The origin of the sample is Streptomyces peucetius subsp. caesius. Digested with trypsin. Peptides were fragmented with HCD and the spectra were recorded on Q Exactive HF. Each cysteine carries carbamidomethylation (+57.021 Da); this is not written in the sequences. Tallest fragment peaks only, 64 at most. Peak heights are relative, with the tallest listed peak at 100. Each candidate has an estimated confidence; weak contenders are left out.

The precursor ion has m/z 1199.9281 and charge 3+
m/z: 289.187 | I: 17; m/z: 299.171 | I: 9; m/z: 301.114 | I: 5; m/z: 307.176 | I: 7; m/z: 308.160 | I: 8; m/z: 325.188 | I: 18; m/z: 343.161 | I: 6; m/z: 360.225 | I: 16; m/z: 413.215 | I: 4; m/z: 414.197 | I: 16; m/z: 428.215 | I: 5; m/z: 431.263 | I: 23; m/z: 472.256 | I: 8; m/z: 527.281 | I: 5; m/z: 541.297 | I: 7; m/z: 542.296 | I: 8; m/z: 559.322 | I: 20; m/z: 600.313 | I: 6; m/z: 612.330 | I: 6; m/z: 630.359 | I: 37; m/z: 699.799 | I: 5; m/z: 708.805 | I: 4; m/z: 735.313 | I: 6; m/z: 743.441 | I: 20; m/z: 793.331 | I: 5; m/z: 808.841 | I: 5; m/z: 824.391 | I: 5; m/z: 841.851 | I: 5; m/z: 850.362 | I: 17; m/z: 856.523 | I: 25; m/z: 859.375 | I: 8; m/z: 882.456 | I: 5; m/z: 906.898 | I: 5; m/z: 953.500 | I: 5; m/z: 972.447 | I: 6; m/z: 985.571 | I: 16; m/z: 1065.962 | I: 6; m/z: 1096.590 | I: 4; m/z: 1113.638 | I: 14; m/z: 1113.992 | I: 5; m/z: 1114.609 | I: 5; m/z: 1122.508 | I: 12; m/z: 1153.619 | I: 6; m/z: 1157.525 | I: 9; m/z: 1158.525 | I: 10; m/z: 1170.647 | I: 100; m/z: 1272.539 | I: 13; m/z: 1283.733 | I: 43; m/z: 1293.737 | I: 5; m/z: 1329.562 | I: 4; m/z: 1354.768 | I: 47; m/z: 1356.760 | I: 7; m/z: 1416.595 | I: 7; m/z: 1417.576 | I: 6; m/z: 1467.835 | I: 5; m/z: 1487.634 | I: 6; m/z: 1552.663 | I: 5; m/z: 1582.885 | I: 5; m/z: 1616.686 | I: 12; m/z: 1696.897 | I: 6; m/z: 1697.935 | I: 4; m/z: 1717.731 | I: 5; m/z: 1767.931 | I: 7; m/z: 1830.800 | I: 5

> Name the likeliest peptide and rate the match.
NPLFQSHM[Oxidation]WDGSAETLADNLAIGQELLAQAAAAK [confident]

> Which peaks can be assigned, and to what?
y3+ = 289.187 | int(NLA) = 299.171 | int(ADN) = 301.114 | b3-H2O+ = 307.176 | b3-NH3+ = 308.160 | b3+ = 325.188 | int(DNL) = 343.161 | y4+ = 360.225 | int(LADN) = 414.197 | int(IGQE) = 428.215 | y5+ = 431.263 | b4+ = 472.256 | y6-NH3+ = 542.296 | y6+ = 559.322 | b5+ = 600.313 | y7+ = 630.359 | b12-H2O++ = 699.799 | b12++ = 708.805 | b13-H2O++ = 735.313 | y8+ = 743.441 | b14++ = 808.841 | b7+ = 824.391 | b15-H2O++ = 850.362 | y9+ = 856.523 | b15++ = 859.375 | b16-H2O++ = 906.898 | y10+ = 985.571 | b19++ = 1065.962 | y11-NH3+ = 1096.590 | y11+ = 1113.638 | b20-NH3++ = 1113.992 | b20++ = 1122.508 | y12-NH3+ = 1153.619 | b9+ = 1157.525 | b9+ iso1 = 1158.525 | y12+ = 1170.647 | b10+ = 1272.539 | y13+ = 1283.733 | b11+ = 1329.562 | y14+ = 1354.768 | b12+ = 1416.595 | y15+ = 1467.835 | b13+ = 1487.634 | b14+ = 1616.686 | y17+ = 1696.897 | b15+ = 1717.731 | y18+ = 1767.931 | b16+ = 1830.800

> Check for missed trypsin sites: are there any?
No missed sites.

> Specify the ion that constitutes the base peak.
At m/z 1170.647: y12+, corresponding to the last 12 residues (GQELLAQAAAAK), charge 1+.

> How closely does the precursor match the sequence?
The theoretical m/z is 1199.9263, which gives an error of +1.5 ppm.